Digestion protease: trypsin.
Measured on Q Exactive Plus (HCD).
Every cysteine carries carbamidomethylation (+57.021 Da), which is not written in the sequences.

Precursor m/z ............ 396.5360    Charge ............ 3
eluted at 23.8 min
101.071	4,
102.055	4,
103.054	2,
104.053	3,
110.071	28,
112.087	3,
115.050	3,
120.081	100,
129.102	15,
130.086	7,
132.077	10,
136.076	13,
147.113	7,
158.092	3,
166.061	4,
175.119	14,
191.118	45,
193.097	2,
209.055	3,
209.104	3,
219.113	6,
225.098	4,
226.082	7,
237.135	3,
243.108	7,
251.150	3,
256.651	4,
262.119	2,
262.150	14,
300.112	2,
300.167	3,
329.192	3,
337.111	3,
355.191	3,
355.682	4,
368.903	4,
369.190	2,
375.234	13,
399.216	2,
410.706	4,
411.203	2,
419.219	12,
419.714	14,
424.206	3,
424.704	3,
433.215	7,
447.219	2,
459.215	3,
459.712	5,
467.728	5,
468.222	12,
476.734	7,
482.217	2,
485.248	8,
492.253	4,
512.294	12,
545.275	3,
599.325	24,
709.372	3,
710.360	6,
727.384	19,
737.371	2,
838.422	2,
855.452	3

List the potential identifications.
AFNQQSHLSR [99%]

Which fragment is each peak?
m/z 101.071: immonium Q
m/z 110.071: immonium H
m/z 112.087: immonium R-NH3
m/z 120.081: immonium F
m/z 158.092: y1-NH3
m/z 175.119: y1
m/z 191.118: a2
m/z 219.113: b2
m/z 225.098: SH internal
m/z 243.108: NQ internal
m/z 251.150: HL internal
m/z 256.651: y4^2+
m/z 262.119: FN internal
m/z 262.150: y2
m/z 300.167: y5^2+
m/z 355.191: y6-H2O^2+
m/z 355.682: y6-NH3^2+
m/z 375.234: y3
m/z 419.219: y7-H2O^2+
m/z 419.714: y7-NH3^2+
m/z 476.734: y8-NH3^2+
m/z 485.248: y8^2+
m/z 512.294: y4
m/z 599.325: y5
m/z 709.372: y6-H2O
m/z 710.360: y6-NH3
m/z 727.384: y6
m/z 838.422: y7-NH3

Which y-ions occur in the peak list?
y1, y2, y3, y4, y5, y6 and y8.

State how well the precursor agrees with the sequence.
The calculated m/z comes out at 396.5354, for an error of +1.6 ppm.

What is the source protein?
Zinc finger protein 611 (ZNF611, Q8N823), residues 686 to 695 (not unique: other genes encoding it, 2).